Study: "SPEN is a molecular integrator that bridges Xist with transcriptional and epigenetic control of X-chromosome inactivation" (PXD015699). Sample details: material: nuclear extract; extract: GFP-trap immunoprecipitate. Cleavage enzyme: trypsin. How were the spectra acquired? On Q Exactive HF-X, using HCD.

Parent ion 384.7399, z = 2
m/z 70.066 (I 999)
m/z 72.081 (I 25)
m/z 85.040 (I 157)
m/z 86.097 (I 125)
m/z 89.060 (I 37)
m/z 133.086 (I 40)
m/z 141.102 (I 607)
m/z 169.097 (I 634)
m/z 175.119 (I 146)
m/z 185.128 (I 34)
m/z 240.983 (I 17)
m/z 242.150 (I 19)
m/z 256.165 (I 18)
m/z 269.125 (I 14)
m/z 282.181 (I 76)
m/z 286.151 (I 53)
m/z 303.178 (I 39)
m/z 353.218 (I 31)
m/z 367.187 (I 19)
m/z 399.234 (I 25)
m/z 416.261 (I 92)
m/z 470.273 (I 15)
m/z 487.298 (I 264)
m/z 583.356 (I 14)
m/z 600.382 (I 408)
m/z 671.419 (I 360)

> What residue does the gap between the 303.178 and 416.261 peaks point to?
The distance between the peaks is 113.083, which fits the residue mass of leucine or isoleucine (L/I), 113.084.

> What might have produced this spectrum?
1) APLALQR, 95%

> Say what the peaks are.
* 70.066 = imm P
* 86.097 = imm L/I
* 141.102 = a2
* 169.097 = b2
* 175.119 = y1
* 185.128 = int(LA)
* 242.150 = int(LQ)
* 282.181 = b3
* 286.151 = y2-NH3
* 303.178 = y2
* 353.218 = b4
* 399.234 = y3-NH3
* 416.261 = y3
* 470.273 = y4-NH3
* 487.298 = y4
* 583.356 = y5-NH3
* 600.382 = y5

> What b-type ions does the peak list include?
b2, b3 and b4.